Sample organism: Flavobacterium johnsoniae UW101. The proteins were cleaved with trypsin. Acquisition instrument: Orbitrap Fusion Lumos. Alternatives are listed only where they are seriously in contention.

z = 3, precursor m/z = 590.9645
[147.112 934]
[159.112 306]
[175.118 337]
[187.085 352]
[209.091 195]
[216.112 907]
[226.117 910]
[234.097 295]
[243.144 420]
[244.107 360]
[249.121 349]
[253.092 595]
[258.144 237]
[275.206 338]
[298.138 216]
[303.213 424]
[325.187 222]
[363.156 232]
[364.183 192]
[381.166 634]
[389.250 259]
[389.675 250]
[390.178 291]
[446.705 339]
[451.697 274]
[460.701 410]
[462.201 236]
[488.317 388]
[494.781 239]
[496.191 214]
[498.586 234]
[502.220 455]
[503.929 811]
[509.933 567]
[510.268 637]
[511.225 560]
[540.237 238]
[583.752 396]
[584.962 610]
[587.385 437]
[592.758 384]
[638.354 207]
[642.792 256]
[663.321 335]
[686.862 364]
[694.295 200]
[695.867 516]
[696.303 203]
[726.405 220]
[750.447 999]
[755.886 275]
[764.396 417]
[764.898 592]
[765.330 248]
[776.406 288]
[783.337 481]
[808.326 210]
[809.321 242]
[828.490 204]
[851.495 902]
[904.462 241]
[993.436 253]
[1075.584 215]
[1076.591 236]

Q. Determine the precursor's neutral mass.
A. Neutral mass = 3 × (m/z − 1.00728) = 1769.872 Da.

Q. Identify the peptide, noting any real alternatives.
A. GWHDSISHTYVVNKK
Assignment confidence: 0.99

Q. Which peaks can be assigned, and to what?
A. y6 (750.447) | y1 (147.112) | a2 (216.112) | y7 (851.495) | y13 3+ 13C (510.268) | b3 (381.166) | prec-H2O 3+ (584.962) | internal-HD (253.092) | y13 2+ 13C (764.898) | y13 3+ (509.933) | b9 2+ (511.225) | y12 2+ (695.867) | b7 (783.337) | b9-H2O 2+ (502.220) | y5 (587.385) | internal-NK (243.144) | y13 2+ (764.396) | b8 2+ (460.701) | b10-H2O 2+ (583.752) | y4 (488.317) | b10 2+ (592.758) | y12-H2O 2+ (686.862) | b2 (244.107) | y2 (275.206) | y13-NH3 2+ (755.886) | b8-H2O 2+ (451.697) | y3 (389.250) | b7-H2O (765.330) | y8 2+ (494.781) | y9 13C (1076.591) | b3-H2O (363.156) | y9 (1075.584) | b4 (496.191) | y11 2+ (638.354) | b6 (696.303) | internal-TYV (364.183)